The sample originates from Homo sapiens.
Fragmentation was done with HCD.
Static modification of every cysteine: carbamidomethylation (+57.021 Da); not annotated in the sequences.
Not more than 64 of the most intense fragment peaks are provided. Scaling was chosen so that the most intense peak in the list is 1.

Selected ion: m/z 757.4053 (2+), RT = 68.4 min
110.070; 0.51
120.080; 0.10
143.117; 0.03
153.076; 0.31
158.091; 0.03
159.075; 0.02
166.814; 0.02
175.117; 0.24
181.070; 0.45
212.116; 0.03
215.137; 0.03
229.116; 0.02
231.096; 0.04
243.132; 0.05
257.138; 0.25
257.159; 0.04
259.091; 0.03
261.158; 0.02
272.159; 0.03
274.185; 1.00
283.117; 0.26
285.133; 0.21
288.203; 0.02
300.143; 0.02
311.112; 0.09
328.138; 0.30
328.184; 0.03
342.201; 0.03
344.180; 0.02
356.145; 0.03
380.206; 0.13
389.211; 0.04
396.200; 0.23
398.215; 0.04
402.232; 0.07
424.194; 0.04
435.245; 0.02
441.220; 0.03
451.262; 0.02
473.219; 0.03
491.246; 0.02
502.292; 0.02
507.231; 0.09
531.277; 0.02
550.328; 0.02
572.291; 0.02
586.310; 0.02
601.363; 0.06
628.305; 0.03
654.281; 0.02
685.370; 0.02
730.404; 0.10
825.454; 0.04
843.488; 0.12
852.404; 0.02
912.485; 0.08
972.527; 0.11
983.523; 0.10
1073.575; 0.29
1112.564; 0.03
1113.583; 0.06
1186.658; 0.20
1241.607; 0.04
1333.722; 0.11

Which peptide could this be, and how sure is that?
[Carbamyl]-HFLTEIEVLDVR
Estimated confidence: 99%

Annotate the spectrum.
110.070  imm. H
120.080  imm. F
153.076  a1
158.091  y1-NH3
175.117  y1
181.070  b1
215.137  int(LT)
229.116  int(EV)
231.096  int(TE)
243.132  int(EI)
257.159  y2-NH3
261.158  int(FL)
274.185  y2
300.143  a2
328.138  b2
328.184  int(VLD)
342.201  int(IEV)
344.180  int(LTE)
389.211  y3
441.220  b3
473.219  int(TEIE)
491.246  int(FLTE)
502.292  y4
601.363  y5
730.404  y6
843.488  y7
972.527  y8
1073.575  y9
1186.658  y10
1333.722  y11

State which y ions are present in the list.
y1, y2, y3, y4, y5, y6, y7, y8, y9, y10 and y11.

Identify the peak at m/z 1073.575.
Identity of m/z 1073.575: y9 - the last 9 residues (TEIEVLDVR), charge 1+.

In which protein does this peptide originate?
Protein flightless-1 homolog (FLII, Q13045), residues 360 to 371.